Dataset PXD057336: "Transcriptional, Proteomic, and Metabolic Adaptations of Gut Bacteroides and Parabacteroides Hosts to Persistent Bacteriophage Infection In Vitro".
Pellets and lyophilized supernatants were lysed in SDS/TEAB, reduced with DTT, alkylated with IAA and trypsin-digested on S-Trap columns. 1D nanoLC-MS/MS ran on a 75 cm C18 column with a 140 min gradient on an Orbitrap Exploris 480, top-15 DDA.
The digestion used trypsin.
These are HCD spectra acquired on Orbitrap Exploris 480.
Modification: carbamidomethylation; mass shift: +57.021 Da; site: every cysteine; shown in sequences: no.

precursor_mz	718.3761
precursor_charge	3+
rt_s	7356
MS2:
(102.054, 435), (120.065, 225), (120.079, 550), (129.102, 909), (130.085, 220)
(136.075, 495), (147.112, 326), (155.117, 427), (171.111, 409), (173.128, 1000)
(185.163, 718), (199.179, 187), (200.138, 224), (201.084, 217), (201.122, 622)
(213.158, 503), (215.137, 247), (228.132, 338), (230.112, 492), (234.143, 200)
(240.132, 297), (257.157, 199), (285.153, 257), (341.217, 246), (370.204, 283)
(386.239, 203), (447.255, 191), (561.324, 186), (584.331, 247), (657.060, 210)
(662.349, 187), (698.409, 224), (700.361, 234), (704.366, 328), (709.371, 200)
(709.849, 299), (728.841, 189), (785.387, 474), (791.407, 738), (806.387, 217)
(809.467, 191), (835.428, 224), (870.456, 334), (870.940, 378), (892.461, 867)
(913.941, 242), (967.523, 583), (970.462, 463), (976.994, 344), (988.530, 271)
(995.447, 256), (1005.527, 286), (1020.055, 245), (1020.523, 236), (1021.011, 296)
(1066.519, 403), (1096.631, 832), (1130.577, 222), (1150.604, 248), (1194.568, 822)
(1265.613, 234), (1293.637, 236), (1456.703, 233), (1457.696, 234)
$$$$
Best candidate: LSGGVAVLYVGAASEVEM[Oxidation]KEK [highly likely, 90%]
Precursor mass error: -1.0 ppm | Matched intensity: 42% | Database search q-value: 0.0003 | Residues the ladder does not order: G3-V5, A6-V7, G11-A12, A13-E20
Peaks accounted for:
y1	147.112
y9	1066.519
y11	1194.568
y12	1293.637
y13	1456.703
y13++	728.841
y14++	785.387
y16++	870.456
y19++	976.994
y20++	1020.523
b2	201.122
b7	584.331
y1-H2O	129.102
y1-NH3	130.085
y3-H2O	386.239
b3-H2O	240.132
a2	173.128
internal GVA	228.132
internal AAS	230.112
internal GGVA	285.153
internal AVLY	447.255
imm. E	102.054
imm. Y	136.075
y13 isotope	1457.696